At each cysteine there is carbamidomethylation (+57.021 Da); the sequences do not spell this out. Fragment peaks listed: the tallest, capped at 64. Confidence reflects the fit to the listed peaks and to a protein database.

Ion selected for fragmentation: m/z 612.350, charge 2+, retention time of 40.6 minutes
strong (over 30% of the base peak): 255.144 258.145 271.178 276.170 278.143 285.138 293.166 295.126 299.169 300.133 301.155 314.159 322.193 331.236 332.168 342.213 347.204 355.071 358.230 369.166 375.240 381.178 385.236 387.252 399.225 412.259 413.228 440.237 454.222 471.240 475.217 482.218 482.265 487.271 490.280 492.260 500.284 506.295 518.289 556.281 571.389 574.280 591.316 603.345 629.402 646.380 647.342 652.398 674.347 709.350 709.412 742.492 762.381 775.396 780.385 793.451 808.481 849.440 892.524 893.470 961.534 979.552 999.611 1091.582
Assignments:
331.236  y3
454.222  a4
482.218  b4
603.345  precursor-H2O²⁺
629.402  y7
709.350  b7
742.492  y8
762.381  b8-H2O
780.385  b8
893.470  b9
999.611  y10
ID: HSAWLGGAILAK (confidence 75%); else LMSVFKEIEK (confidence 10%)
Precursor neutral mass: 1222.685 Da

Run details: Organism of origin: Hordeum vulgare. The study characterises the proteome of barley mitotic metaphase chromosomes purified by flow cytometric sorting, testing several nuclease-assisted protein extraction and peptide fractionation protocols. Enrichment of chromosomal proteins was assessed against the original root-tip homogenate and the chromosome-depleted fraction. Cleavage enzyme: trypsin. These spectra were measured on maXis.